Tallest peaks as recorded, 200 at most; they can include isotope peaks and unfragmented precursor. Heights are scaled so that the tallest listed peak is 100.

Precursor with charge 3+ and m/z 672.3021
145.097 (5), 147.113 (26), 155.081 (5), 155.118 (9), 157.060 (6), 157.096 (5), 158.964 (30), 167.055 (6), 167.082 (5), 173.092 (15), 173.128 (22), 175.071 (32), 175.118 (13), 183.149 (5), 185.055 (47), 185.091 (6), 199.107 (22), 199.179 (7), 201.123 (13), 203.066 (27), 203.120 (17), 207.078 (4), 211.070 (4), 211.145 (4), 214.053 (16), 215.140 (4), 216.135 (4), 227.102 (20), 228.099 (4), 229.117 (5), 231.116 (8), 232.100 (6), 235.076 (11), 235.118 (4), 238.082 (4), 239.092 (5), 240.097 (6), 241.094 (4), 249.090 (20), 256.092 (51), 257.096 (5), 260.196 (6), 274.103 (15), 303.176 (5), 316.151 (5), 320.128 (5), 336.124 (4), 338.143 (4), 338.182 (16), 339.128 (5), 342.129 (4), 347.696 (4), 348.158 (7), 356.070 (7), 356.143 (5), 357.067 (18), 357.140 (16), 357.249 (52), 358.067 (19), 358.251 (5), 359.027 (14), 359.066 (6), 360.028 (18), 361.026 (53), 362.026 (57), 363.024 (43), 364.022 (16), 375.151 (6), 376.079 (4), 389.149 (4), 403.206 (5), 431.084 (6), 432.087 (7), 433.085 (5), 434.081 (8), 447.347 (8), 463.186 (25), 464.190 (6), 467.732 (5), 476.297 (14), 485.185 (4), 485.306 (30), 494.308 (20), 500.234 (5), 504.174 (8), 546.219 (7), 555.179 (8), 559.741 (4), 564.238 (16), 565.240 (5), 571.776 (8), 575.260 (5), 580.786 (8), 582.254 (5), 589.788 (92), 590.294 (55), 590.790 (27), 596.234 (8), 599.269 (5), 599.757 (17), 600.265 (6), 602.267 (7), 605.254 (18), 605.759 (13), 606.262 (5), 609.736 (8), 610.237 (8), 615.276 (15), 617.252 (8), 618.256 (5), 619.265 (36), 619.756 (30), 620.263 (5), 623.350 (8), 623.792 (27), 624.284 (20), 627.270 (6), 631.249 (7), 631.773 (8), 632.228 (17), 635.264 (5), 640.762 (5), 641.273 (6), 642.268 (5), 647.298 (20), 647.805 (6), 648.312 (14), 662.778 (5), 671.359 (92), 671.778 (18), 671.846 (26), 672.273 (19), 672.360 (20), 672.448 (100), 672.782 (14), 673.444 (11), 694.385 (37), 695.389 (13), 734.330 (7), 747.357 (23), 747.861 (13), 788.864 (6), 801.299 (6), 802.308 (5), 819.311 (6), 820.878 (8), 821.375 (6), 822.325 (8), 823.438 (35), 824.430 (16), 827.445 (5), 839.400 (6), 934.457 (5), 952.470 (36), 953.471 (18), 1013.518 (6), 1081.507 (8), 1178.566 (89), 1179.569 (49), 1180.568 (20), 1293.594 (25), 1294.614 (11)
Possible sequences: {"DSATM[Oxidation]SLDPEEEAEHPIK": "firm"}
Elemental formula: C83H131N21O35S
Monoisotopic mass: 2013.8837 Da
Precursor error: +0.4 ppm
Matched intensity: 47%
Bonds covered: 14 of 17
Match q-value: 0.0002
Annotated peaks: 145.097 (internal AT-CO) | 147.113 (y1) | 155.081 (internal AT-H2O) | 173.092 (internal AT) | 173.128 (internal SL-CO) | 175.071 (a2) | 183.149 (internal PI-CO) | 185.055 (b2-H2O) | 199.107 (internal PE-CO) | 201.123 (internal SL) | 203.066 (b2) | 207.078 (internal M[Oxidation]S-CO) | 211.145 (internal PI) | 227.102 (internal PE) | 229.117 (internal LD) | 235.076 (internal M[Oxidation]S) | 235.118 (internal HP) | 249.090 (internal TM[Oxidation]) | 256.092 (b3-H2O) | 257.096 (b3-H2O 13C) | 260.196 (y2) | 274.103 (b3) | 303.176 (y5-H2O(2+)) | 316.151 (internal SLD) | 320.128 (internal ATM[Oxidation]) | 336.124 (internal TM[Oxidation]S) | 338.143 (internal AEH) | 342.129 (internal DPE) | 347.696 (y6(2+)) | 348.158 (internal M[Oxidation]SL) | 356.143 (internal PEE) | 357.140 (b4-H2O) | 357.249 (y3) | 358.251 (y3 13C) | 375.151 (b4) | 463.186 (internal M[Oxidation]SLD) | 464.190 (internal M[Oxidation]SLD 13C) | 467.732 (y8-H2O(2+)) | 476.297 (y4-H2O) | 485.185 (internal PEEE) | 494.308 (y4) | 504.174 (b5-H2O) | 580.786 (y10-H2O(2+)) | 589.788 (y10(2+)) | 590.294 (y10(2+) 13C) | 590.790 (y10(2+) 13C2) | 623.350 (y5) | 647.298 (y11(2+)) | 647.805 (y11(2+) 13C) | 694.385 (y6) | 695.389 (y6 13C) | 747.357 (y13(2+)) | 747.861 (y13(2+) 13C) | 819.311 (b8-H2O) | 820.878 (y14(2+)) | 821.375 (y14(2+) 13C) | 934.457 (y8-H2O) | 952.470 (y8) | 953.471 (y8 13C) | 1081.507 (y9) | 1178.566 (y10) | 1179.569 (y10 13C) | 1180.568 (y10 13C2) | 1293.594 (y11)

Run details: The proteins had been digested by trypsin. Instrument = Q Exactive; fragmentation = HCD.